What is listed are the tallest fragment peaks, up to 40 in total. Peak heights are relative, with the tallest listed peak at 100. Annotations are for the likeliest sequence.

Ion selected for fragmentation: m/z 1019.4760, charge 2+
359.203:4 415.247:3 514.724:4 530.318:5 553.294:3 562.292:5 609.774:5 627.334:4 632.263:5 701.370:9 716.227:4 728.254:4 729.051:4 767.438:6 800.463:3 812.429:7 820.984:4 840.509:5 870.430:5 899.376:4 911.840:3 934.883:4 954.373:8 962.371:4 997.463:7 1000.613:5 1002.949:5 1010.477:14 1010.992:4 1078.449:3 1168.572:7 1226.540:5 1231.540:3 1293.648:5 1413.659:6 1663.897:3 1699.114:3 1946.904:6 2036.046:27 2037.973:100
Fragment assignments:
701.370  y7
1226.540  y12
812.429  b9
1010.477  precursor-H2O 2+
1010.992  precursor-NH3 2+
2037.973  precursor
Top hit: GQVGGQVSVEVDSAPGTDLAK plus an aluminium ion in place of three protons (+23.958 Da), site not determined
Confidence: 30%
Also possible: something else - 70%

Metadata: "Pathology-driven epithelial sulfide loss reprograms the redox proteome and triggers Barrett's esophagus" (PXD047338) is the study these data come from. The specimen is from Homo sapiens. Sample details: material: esophageal biopsy. The sample was digested using trypsin. MS/MS acquired on timsTOF Pro 2.